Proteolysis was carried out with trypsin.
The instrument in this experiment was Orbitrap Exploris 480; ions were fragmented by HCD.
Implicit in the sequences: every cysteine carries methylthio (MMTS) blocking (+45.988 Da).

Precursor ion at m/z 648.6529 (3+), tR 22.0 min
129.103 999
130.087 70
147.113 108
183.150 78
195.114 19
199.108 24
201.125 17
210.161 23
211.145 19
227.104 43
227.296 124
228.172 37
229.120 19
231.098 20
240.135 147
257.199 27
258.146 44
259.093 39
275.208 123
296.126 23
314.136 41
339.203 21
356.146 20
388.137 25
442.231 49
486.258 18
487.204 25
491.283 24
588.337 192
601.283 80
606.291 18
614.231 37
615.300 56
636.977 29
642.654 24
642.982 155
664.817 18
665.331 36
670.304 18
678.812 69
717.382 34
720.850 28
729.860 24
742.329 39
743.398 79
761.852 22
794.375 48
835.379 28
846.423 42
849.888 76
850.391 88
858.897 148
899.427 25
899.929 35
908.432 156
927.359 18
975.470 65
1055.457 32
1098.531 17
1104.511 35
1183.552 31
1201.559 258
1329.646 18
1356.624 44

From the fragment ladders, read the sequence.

At charge 3+, a precursor m/z of 648.6529 gives a neutral mass of 1942.937 Da.

Start at 19.018 (water plus a proton) and follow the y series from the C-terminus:
y1 147.113: +128.095 = K
y2 275.208: +128.095 = K
y4 491.283: +216.075 = possibly D + T, or E + S
y5 588.337: +97.054 = P
y6 717.382: +129.045 = E
y7 846.423: +129.041 = E
y8 975.470: +129.047 = E
y9 1104.511: +129.041 = E
y10 1201.559: +97.048 = P
y11 1329.646: +128.087 = K
Whole peptide (MH+) minus the last y ion: 614.30 = a gap, not read here

The b ions, taken from the N-terminus, build up from a proton (1.007):
b2 228.172: +227.165 = possibly K + V
b4 486.258: +258.086 = maybe E + E
b5 615.300: +129.042 = E
b6 743.398: +128.098 = K
b? 1098.531: +355.133 = a gap, not read here
b? 1356.624: +258.093 = maybe E + E

From these steps alone: [227.165 Da][258.086 Da]EKPEEEEP[216.075 Da]KK.

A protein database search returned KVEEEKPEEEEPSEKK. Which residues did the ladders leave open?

227.165 = KV (calculated 227.163)
258.086 = EE (calculated 258.085)
216.075 = SE (calculated 216.075)
Its calculated mass is 1942.937 Da, and the precursor gives 1942.937.

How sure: very high, 99%
Peak identities:
y1-H2O+: 129.103
y1-NH3+: 130.087
y1+: 147.113
internal PE-CO: 199.108
internal VE-CO: 201.125
b2-H2O+: 210.161
b2-NH3+: 211.145
internal PE: 227.104
b2+: 228.172
internal VE: 229.120
internal EE-CO: 231.098
internal EK-H2O: 240.135
y2-H2O+: 257.199
internal EK: 258.146
internal EE: 259.093
y2+: 275.208
internal EPS-H2O: 296.126
internal EPS: 314.136
b3-H2O+: 339.203
internal PEE: 356.146
internal EEE: 388.137
internal PSEK: 442.231
b4+: 486.258
internal VEEE: 487.204
y4+: 491.283
y5+: 588.337
y10++: 601.283
internal PEEEE: 614.231
b5+: 615.300
precursor-H2O+++: 642.654
precursor-NH3+++: 642.982
y11++: 665.331
b11-NH3++: 670.304
b11++: 678.812
y6+: 717.382
y12-H2O++: 720.850
y12++: 729.860
b6+: 743.398
b13-H2O++: 761.852
y13++: 794.375
b14++: 835.379
y7+: 846.423
y14-H2O++: 849.888
y14-NH3++: 850.391
y14++: 858.897
b15++: 899.427
b15++ isotope: 899.929
y15++: 908.432
y8+: 975.470
b9+: 1098.531
y9+: 1104.511
y10-H2O+: 1183.552
y10+: 1201.559
y11+: 1329.646
b11+: 1356.624